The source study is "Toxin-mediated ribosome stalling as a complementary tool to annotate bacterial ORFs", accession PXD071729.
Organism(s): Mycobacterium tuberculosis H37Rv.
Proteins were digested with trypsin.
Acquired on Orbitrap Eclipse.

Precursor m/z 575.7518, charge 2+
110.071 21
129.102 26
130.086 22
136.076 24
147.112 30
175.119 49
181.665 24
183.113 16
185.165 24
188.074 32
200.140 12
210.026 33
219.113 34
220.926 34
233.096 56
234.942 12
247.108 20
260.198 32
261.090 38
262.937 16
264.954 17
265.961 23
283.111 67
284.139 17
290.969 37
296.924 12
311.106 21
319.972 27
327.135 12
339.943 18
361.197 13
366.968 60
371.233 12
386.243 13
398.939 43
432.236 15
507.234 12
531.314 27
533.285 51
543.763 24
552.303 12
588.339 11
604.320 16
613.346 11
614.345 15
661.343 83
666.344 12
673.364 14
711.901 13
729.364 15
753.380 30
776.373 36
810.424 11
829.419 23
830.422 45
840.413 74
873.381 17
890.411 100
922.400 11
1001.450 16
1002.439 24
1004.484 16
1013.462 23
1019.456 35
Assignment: MENDGATAWR
ID confidence: high, 99%
Lower-ranked matches: -
Chemical formula: C47H71N15O17S
Monoisotopic mass: 1149.4873 Da
Precursor mass error: +1.5 ppm
Intensity explained: 32%
Observed mass: 1149.489 Da
Order taken from the database: none
Fragment assignments:
110.071 21 ?
129.102 26 ?
130.086 22 ?
136.076 24 ?
147.112 30 ?
175.119 49 y1
181.665 24 ?
183.113 16 ?
185.165 24 ?
188.074 32 ?
200.140 12 ?
210.026 33 ?
219.113 34 ?
220.926 34 ?
233.096 56 a2
234.942 12 ?
247.108 20 ?
260.198 32 ?
261.090 38 b2
262.937 16 ?
264.954 17 ?
265.961 23 ?
283.111 67 ?
284.139 17 ?
290.969 37 ?
296.924 12 ?
311.106 21 ?
319.972 27 ?
327.135 12 ?
339.943 18 ?
361.197 13 y2
366.968 60 ?
371.233 12 ?
386.243 13 ?
398.939 43 ?
432.236 15 y3
507.234 12 ?
531.314 27 ?
533.285 51 y4
543.763 24 ?
552.303 12 ?
588.339 11 ?
604.320 16 y5
613.346 11 ?
614.345 15 ?
661.343 83 y6
666.344 12 ?
673.364 14 ?
711.901 13 ?
729.364 15 ?
753.380 30 ?
776.373 36 y7
810.424 11 ?
829.419 23 ?
830.422 45 ?
840.413 74 ?
873.381 17 y8-NH3
890.411 100 y8
922.400 11 ?
1001.450 16 y9-H2O
1002.439 24 y9-NH3
1004.484 16 ?
1013.462 23 ?
1019.456 35 y9